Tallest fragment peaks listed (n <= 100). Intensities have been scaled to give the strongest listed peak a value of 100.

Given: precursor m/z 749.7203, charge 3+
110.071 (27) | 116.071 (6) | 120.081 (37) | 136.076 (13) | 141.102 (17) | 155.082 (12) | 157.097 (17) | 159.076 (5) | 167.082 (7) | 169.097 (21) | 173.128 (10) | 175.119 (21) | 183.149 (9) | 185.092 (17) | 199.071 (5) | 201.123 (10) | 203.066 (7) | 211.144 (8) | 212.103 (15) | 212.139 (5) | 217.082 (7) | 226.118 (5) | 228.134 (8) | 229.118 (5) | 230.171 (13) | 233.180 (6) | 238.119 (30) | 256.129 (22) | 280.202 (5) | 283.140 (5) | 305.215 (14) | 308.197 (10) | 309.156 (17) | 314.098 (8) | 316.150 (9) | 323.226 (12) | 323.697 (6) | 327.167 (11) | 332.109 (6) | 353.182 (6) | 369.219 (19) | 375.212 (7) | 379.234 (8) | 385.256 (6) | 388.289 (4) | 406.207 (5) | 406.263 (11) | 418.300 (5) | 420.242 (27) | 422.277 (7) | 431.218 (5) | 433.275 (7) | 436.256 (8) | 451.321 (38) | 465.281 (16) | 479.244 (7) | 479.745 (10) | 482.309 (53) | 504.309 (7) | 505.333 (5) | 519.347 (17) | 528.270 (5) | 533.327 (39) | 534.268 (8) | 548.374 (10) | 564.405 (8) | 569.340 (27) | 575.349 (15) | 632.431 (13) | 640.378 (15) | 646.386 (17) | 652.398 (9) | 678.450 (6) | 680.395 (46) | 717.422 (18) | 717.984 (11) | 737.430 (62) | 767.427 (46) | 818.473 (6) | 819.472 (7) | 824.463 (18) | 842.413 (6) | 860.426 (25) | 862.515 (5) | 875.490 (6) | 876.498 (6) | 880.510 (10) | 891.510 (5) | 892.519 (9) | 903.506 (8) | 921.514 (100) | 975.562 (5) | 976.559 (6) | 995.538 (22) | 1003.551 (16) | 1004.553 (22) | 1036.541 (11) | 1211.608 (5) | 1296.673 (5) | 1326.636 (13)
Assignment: [+304.2071]-DLFSLDSEDPSPASPPLR 0.99
Chemical formula: C93[13C]7H156N22[15N]2O34; Calculated monoisotopic mass: 2246.1391 Da; Error: -0.0 ppm; Matched intensity: 61%; Bond coverage: 15 of 17; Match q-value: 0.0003; Source protein: PAXIP1-associated glutamate-rich protein 1 (PAGR1, Q9BTK6); Species: Homo sapiens; Precursor neutral mass: 2246.139 Da; Residues the ladder does not order: S7-E8, P16-L17
Labelled peaks: 175.119 = y1, 385.256 = y3, 482.309 = y4, 569.340 = y5, 640.378 = y6, 737.430 = y7, 369.219 = y7++, 824.463 = y8, 921.514 = y9, 1036.541 = y10, 420.242 = b1, 533.327 = b2, 680.395 = b3, 767.427 = b4, 880.510 = b5, 995.538 = b6, 1211.608 = b8, 1326.636 = b9, 465.281 = y4-NH3, 903.506 = y9-H2O, 505.333 = a2, 652.398 = a3, 141.102 = internal-PA-CO, 157.097 = internal-PS-CO, 159.076 = internal-AS, 167.082 = internal-PS-H2O, 169.097 = internal-PA, 173.128 = internal-SL-CO, 183.149 = internal-PL-CO, 185.092 = internal-PS, 199.071 = internal-SE-H2O, 201.123 = internal-SL, 203.066 = internal-DS, 211.144 = internal-PL, 217.082 = internal-SE, 229.118 = internal-LD, 238.119 = internal-SPA-H2O, 256.129 = internal-SPA, 308.197 = internal-PPL, 314.098 = internal-DSE-H2O, 316.150 = internal-SLD, 332.109 = internal-DSE, 353.182 = internal-PSPA, 120.081 = imm. F, 305.215 = intact tag

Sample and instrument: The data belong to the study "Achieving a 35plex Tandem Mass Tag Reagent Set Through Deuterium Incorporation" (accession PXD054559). The sample was sourced from Homo sapiens. Experimental condition: material: cells. Digest: trypsin. Fragmentation mode: HCD.